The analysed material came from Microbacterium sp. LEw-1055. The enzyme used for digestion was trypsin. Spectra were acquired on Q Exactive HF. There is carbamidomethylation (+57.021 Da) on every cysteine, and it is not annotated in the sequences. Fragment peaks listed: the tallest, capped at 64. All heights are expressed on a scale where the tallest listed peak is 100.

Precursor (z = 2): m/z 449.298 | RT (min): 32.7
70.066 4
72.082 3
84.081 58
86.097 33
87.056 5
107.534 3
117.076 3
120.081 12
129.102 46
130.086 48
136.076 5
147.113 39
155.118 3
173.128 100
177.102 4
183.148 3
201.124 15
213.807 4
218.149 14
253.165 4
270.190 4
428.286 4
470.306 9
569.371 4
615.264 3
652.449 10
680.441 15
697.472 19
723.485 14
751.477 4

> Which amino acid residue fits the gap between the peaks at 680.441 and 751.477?
Subtraction gives 71.036, which matches the residue mass of alanine (A) (71.037).

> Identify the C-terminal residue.
Lysine, K.

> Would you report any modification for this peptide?
No, none to report.

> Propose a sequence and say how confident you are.
SLLRPLAK
ID confidence: high, 99%

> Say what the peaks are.
70.066: imm P; 84.081: imm K-NH3; 86.097: imm L/I; 129.102: y1-H2O; 130.086: y1-NH3; 147.113: y1; 173.128: a2; 201.124: b2; 218.149: y2; 270.190: LR internal; 428.286: y4; 470.306: b4; 652.449: a6; 680.441: b6; 697.472: y6; 723.485: a7; 751.477: b7

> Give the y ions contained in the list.
y1, y2, y4 and y6.

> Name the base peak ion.
The identity of the m/z 173.128 peak is a2: the first 2 residues (SL), charge 1+, minus CO.